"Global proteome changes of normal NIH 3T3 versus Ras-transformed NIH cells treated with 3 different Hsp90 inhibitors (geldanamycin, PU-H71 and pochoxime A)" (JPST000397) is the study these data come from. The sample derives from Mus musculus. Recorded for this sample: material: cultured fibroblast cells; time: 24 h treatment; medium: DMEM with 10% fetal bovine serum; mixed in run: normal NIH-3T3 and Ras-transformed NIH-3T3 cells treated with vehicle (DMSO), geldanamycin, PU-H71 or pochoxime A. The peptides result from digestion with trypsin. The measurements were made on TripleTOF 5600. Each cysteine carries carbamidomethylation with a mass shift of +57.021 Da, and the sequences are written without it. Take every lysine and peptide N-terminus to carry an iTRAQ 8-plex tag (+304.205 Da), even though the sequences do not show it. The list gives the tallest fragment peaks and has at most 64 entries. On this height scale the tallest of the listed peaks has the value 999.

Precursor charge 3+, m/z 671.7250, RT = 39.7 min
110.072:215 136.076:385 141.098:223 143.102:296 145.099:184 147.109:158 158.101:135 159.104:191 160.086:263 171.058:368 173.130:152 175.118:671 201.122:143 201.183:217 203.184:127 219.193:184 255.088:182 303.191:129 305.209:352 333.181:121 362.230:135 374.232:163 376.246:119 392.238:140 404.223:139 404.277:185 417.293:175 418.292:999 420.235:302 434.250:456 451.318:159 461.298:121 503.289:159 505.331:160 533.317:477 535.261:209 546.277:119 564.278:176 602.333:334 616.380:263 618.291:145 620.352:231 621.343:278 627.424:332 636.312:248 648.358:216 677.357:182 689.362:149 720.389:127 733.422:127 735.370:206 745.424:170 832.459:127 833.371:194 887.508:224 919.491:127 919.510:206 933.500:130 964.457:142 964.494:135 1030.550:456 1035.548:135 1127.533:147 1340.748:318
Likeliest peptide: LPILNQPTSEIVASAR
Match probability: 0.99
Molecular formula: C82[13C]7H153N24[15N]O27 | Precursor mass error: -2.0 ppm | Share of listed intensity explained: 22% | From protein: Perilipin-2 (Plin2, P43883) | Position in protein: 94-109 | Measured neutral mass: 2012.153 Da | Stretches of unproven order: P2-Q6, A13-A15
Ions assigned: y1 (175.12), y4 (404.22), b1 (418.29), y5 (503.29), y6 (616.38), y7 (745.42), y8 (832.46), y9 (933.50), y10 (1030.55)